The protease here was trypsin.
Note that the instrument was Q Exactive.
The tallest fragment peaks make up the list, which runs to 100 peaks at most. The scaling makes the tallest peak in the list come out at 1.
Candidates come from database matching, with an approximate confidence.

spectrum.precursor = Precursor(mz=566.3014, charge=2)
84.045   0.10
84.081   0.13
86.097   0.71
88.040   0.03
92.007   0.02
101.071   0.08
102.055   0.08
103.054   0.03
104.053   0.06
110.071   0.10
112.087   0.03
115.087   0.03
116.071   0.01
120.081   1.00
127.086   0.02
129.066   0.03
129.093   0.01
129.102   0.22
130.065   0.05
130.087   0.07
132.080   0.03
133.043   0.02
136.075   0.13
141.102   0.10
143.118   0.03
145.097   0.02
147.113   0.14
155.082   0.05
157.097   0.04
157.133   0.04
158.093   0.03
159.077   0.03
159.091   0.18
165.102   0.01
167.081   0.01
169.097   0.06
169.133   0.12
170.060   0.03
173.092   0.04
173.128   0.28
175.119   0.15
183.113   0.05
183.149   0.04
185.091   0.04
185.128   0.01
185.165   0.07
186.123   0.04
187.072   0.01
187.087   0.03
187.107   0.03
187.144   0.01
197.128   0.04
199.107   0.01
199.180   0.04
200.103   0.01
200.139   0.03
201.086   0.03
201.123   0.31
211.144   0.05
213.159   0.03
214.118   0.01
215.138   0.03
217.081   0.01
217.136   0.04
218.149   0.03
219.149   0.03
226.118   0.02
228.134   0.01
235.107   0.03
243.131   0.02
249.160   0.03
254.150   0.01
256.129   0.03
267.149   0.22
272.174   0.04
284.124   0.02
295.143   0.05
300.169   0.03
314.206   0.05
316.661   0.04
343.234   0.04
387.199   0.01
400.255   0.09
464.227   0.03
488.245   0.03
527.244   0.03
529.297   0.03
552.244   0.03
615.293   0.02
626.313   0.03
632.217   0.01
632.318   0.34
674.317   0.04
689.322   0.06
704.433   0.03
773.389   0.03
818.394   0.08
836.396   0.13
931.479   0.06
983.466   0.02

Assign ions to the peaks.
imm(L/I) (86.097); imm(M) (104.053); imm(R-NH3) (112.087); y1-NH3 (158.093); imm(W) (159.091); a2 (173.128); y1 (175.119); b2-H2O (183.113); b2 (201.123); int PAS (256.129); b3 (314.206); y6^2+ (316.661); y4 (464.227); y6-NH3 (615.293); y6 (632.318); y7 (818.394); y8 (931.479)

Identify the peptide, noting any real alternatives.
TVLWPASAMR
ID confidence: 98%
Lower-ranked matches: none found

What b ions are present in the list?
b2 and b3.

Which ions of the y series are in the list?
y1, y4, y6, y7 and y8.

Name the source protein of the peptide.
Plasma membrane ATPase (PANT1444_LOCUS19068, A0A7S0I0Q1), residues 547 to 556.